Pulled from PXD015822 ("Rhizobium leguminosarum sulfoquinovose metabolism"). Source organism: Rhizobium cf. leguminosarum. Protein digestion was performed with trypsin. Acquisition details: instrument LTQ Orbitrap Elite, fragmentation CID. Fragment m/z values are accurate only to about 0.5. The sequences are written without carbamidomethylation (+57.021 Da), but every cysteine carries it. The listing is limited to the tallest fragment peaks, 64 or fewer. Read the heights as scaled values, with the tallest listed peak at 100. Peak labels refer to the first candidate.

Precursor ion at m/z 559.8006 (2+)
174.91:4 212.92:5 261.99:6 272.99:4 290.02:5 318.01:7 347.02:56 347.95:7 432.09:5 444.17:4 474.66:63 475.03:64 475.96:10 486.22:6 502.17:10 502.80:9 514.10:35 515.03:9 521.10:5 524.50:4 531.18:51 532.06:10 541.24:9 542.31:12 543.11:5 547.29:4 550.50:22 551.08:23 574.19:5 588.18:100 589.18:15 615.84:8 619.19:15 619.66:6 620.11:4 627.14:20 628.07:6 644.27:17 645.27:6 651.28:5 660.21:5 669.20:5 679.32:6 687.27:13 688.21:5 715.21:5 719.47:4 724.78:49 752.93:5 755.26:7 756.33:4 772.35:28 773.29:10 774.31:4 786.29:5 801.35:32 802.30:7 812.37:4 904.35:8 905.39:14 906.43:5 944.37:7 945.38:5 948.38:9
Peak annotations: 174.91 = y1; 347.02 = y3; 475.03 = y4; 588.18 = y5; 687.27 = y6; 801.35 = y7; 948.38 = y8; 474.66 = y8++; 318.01 = b3; 432.09 = b4; 531.18 = b5; 644.27 = b6; 772.35 = b7; 944.37 = b9; 272.99 = y2-NH3; 669.20 = y6-H2O; 755.26 = b7-NH3; 812.37 = b8-NH3; 550.50 = parent-H2O++; 475.96 = y4 13C; 532.06 = b5 13C; 589.18 = y5 13C; 645.27 = b6 13C; 688.21 = y6 13C; 756.33 = b7-NH3 13C; 773.29 = b7 13C; 802.30 = y7 13C; 945.38 = b9 13C
Rank 1: GLFNVIQGDR 99%
Explained intensity: 63% | Bond coverage: 7 of 9 | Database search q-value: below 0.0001 | Measured neutral mass: 1117.587 Da